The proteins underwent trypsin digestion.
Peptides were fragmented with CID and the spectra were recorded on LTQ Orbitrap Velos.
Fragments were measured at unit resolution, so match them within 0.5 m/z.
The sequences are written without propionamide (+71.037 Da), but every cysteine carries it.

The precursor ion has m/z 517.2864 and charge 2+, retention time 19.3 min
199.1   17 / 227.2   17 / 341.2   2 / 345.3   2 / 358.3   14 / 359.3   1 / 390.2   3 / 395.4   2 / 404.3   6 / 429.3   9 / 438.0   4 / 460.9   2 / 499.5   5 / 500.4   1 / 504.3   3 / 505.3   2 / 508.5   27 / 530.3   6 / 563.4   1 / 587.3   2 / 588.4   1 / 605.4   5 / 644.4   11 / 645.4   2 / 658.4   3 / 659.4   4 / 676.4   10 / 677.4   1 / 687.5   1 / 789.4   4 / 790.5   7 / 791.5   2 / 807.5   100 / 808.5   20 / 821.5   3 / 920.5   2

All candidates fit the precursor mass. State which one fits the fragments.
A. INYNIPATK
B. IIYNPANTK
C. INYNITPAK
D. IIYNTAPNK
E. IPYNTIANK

Candidate D, IIYNTAPNK. For the b and y ions, the match counts are 3 for A, 9 for B, 3 for C, 13 for D and 2 for E.

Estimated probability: 0.99
Peak labels: y3 at 358.3 | y4 at 429.3 | y5 at 530.3 | y6 at 644.4 | y7 at 807.5 | y7++ at 404.3 | y8 at 920.5 | b2 at 227.2 | b3 at 390.2 | b4 at 504.3 | b5 at 605.4 | b6 at 676.4 | y7-H2O at 789.4 | y7-NH3 at 790.5 | y7-H2O++ at 395.4 | b5-H2O at 587.3 | b6-H2O at 658.4 | b6-NH3 at 659.4 | a2 at 199.1 | precursor-H2O++ at 508.5 | y3 13C at 359.3 | y6 13C at 645.4 | b6 13C at 677.4 | y7-NH3 13C at 791.5 | y7 13C at 808.5